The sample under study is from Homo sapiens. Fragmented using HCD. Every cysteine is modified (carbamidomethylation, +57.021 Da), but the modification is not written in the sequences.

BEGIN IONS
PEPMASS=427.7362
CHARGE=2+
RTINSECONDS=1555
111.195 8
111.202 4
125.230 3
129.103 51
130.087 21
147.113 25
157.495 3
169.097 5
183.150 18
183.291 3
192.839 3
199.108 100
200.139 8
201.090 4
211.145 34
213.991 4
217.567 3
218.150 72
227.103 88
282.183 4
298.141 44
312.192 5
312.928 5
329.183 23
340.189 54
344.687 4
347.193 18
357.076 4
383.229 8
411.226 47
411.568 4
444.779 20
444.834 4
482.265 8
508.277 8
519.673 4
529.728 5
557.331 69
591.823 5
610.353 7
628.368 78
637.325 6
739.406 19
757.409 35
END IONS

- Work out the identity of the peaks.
  147.113 → y1
218.150 → y2
347.193 → y3
557.331 → y5
628.368 → y6
757.409 → y7
227.103 → b2
298.141 → b3
508.277 → b5
637.325 → b6
129.103 → y1-H2O
130.087 → y1-NH3
200.139 → y2-H2O
329.183 → y3-H2O
610.353 → y6-H2O
739.406 → y7-H2O
199.108 → a2
169.097 → internal-AP
183.150 → internal-PL-CO
211.145 → internal-PL
282.183 → internal-APL
340.189 → internal-PLE
411.226 → internal-EAPL

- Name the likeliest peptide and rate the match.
  PEAPLEAK
Confidence: 0.99
Also possible: -

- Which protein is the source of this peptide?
  Tyrosine aminotransferase (TAT, P17735), residues 129 to 136.

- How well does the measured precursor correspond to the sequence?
  Theory gives m/z 427.7345; the error is then +3.9 ppm.

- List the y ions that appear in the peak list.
  y1, y2, y3, y5, y6 and y7.

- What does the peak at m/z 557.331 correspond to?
  The peak at m/z 557.331 is y5: the last 5 residues (PLEAK), charge 1+.